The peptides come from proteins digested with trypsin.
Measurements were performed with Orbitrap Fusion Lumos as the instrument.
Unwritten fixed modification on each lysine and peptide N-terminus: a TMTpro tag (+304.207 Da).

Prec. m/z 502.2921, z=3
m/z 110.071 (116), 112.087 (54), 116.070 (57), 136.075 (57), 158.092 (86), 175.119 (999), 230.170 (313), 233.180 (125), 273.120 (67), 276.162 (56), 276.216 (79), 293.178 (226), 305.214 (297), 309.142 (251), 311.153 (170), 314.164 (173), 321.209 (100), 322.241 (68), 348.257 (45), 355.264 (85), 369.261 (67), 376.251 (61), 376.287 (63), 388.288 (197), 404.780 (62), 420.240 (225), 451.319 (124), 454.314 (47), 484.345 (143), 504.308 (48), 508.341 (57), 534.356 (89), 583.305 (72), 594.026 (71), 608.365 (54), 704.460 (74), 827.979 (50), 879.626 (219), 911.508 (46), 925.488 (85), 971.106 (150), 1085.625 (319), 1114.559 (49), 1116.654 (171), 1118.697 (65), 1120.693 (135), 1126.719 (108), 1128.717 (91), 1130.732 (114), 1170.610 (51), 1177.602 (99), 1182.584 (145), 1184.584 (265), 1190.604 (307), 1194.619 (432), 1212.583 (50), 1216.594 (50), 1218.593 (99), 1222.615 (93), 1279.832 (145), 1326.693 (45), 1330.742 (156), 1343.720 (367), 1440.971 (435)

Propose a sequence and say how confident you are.
DYTKVDR
Confidence: good

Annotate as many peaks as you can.
| m/z | ion |
|---|---|
| 112.087 | imm. R-NH3 |
| 136.075 | imm. Y |
| 158.092 | y1-NH3 |
| 175.119 | y1 |
| 273.120 | y2-NH3 |
| 305.214 | cleaved tag |
| 420.240 | b1 |
| 583.305 | b2 |
| 608.365 | b5²⁺ |
| 1085.625 | y6 |
| 1116.654 | b4 |
| 1330.742 | b6 |

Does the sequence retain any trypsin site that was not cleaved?
Yes: after K4 (1 in all).